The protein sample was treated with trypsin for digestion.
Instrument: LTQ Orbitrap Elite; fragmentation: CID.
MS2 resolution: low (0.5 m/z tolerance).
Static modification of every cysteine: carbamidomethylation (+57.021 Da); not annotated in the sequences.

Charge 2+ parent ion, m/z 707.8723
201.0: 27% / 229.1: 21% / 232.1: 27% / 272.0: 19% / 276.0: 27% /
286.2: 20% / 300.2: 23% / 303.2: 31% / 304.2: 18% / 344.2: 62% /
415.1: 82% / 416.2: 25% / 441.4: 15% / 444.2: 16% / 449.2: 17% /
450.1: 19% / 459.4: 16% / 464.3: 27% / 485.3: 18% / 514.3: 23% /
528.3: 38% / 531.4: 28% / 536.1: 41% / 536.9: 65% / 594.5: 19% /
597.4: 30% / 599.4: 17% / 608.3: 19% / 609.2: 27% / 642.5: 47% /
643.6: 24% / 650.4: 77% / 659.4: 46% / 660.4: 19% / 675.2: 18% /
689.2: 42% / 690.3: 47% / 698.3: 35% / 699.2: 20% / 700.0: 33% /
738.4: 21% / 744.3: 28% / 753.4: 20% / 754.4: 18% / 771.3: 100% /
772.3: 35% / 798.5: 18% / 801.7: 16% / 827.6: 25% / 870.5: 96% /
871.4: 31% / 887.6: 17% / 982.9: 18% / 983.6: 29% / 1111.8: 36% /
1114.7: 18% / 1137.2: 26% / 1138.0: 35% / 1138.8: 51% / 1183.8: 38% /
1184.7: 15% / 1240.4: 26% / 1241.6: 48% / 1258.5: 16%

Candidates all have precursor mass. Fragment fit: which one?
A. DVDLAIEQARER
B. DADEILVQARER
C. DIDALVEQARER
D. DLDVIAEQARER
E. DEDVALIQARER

DIDALVEQARER, candidate C. Compare the matched b and y ions: 7 for A, 7 for B, 13 for C, 9 for D and 10 for E.

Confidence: very high, 99%
Matched peaks:
b2 229.1
y2-H2O 286.2
b3 344.2
b4 415.1
b4 isotope 416.2
y4-NH3 514.3
b5 528.3
y4 531.4
a6 599.4
y11++ 650.4
y5 659.4
y5 isotope 660.4
b7-H2O 738.4
y7 887.6
y8-NH3 983.6